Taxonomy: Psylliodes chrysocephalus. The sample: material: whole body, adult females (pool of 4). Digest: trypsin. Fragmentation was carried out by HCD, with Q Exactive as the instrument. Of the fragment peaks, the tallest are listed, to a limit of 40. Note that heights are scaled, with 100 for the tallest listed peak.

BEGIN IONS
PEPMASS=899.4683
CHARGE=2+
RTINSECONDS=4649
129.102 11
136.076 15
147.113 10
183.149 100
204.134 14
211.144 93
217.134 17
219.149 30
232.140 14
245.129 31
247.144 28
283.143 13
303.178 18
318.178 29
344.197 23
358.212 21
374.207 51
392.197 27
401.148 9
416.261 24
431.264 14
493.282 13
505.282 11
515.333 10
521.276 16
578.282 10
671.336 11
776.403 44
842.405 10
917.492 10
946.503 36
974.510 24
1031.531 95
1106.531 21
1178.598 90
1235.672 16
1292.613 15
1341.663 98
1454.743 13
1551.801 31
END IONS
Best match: VFPIYFGGC[Carbamidomethyl]ELVLAGR (0.99)
Modifications: carbamidomethylation on C9; Calculated monoisotopic mass: 1796.9284 Da; Share of listed intensity explained: 60%; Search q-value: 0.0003; Taxon: Psylliodes chrysocephalus; Precursor neutral mass: 1796.922 Da
Ion assignments:
| m/z | ion |
|---|---|
| 232.140 | y2+ |
| 303.178 | y3+ |
| 416.261 | y4+ |
| 515.333 | y5+ |
| 917.492 | y8+ |
| 974.510 | y9+ |
| 1031.531 | y10+ |
| 1178.598 | y11+ |
| 1341.663 | y12+ |
| 671.336 | y12++ |
| 1454.743 | y13+ |
| 1551.801 | y14+ |
| 776.403 | y14++ |
| 247.144 | b2+ |
| 344.197 | b3+ |
| 219.149 | a2+ |
| 217.134 | int. FP-CO |
| 245.129 | int. FP |
| 374.207 | int. PIY |
| 521.276 | int. FPIY |
| 136.076 | Y immonium |
Further peaks fit a co-eluting peptide: IPFFWC[Carbamidomethyl]PTSMVINGK (2+, m/z 898.95): y1+ 147.113, y2+ 204.134, b2+ 211.144, y3+ 318.178, b3+ 358.212, y4+ 431.264, b4+ 505.282, y9+ 946.503, y10+ 1106.531, y11+ 1292.613